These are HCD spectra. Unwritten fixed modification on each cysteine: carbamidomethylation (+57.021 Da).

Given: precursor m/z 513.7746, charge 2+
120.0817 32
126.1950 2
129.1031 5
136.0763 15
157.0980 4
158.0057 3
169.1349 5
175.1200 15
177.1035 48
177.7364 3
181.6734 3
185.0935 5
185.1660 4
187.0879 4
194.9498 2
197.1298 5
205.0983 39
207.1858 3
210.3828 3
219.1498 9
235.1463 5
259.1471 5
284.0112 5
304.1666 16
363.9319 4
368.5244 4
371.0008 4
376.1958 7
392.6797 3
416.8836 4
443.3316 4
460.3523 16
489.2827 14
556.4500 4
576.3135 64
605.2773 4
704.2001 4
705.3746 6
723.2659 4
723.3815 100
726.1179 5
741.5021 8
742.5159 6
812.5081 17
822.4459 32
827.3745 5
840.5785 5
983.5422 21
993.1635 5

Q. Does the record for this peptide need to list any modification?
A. Modifications to report: none.

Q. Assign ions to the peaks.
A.
imm(F) 120.0817
y1 175.1200
a2 177.1035
b2-H2O 187.0879
b2 205.0983
b3 304.1666
y3 376.1958
y4 489.2827
y5 576.3135
y6-H2O 705.3746
y6 723.3815
y7 822.4459

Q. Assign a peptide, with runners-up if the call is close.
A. GFVFSLNSR (confidence 99%)

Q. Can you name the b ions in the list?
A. b2 and b3.

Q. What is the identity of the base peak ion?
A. Peak m/z 723.3815 -> y6: the last 6 residues (FSLNSR), charge 1+.